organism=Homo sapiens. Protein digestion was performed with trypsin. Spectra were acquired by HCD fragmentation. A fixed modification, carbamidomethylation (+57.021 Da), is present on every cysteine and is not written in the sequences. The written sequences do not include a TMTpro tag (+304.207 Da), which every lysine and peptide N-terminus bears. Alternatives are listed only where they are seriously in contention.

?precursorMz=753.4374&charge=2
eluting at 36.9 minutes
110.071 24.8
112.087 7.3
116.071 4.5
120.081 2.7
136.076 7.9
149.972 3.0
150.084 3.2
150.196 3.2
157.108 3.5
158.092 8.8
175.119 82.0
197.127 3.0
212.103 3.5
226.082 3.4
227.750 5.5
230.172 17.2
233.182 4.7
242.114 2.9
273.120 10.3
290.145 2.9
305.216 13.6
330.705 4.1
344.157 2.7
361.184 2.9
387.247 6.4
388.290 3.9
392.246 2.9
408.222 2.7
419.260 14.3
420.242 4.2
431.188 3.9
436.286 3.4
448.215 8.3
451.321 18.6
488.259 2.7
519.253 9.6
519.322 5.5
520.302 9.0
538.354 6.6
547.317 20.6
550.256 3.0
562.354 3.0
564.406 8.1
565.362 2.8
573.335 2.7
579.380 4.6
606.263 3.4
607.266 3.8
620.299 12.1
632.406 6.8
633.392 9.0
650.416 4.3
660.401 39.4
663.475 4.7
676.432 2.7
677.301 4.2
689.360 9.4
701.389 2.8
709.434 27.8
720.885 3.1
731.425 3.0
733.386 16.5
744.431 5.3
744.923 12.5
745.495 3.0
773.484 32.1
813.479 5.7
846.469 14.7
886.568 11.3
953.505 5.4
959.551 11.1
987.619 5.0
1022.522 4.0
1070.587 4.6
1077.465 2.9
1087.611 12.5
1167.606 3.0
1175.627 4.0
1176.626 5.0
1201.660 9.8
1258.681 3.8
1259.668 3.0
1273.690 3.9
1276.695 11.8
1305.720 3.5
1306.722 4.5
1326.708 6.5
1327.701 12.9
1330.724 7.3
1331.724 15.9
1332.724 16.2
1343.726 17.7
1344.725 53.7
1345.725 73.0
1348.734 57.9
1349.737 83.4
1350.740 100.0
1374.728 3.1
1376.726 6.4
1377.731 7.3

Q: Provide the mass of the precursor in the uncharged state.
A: A neutral mass of 1504.860 Da follows from (m/z − 1.00728) × 2.

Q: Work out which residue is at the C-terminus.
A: Residue: arginine (R).

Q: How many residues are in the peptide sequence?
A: 11 residues long.

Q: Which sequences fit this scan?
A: NQLILTASADR (0.99)

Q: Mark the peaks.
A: 175.119 -> y1 +R | 290.145 -> y2 +D | 361.184 -> y3 +A | 448.215 -> y4 +S | 519.253 -> y5 +A | 620.299 -> y6 +T | 733.386 -> y7 +L | 846.469 -> y8 +I | 959.551 -> y9 +L | 1087.611 -> y10 +Q | 419.260 -> b1 +N | 547.317 -> b2 +Q | 660.401 -> b3 +L | 773.484 -> b4 +I | 886.568 -> b5 +L | 987.619 -> b6 +T | 157.108 -> y1-H2O | 158.092 -> y1-NH3 | 273.120 -> y2-NH3 | 344.157 -> y3-NH3 | 431.188 -> y4-NH3 | 1070.587 -> y10-NH3 | 519.322 -> a2 | 632.406 -> a3 | 745.495 -> a4 | 744.431 -> precursor-H2O++ | 744.923 -> precursor-NH3++ | 112.087 -> immonium R-NH3 | 305.216 -> cleaved tag

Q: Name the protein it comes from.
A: WD repeat-containing protein 41 (WDR41, Q9HAD4), residues 103 to 113.

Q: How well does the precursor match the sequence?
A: Error +4.5 ppm vs. calculated m/z 753.4340.

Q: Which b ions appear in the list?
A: b1, b2, b3, b4, b5 and b6.

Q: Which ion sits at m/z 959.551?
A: That peak, m/z 959.551, is y9: the last 9 residues (LILTASADR), charge 1+.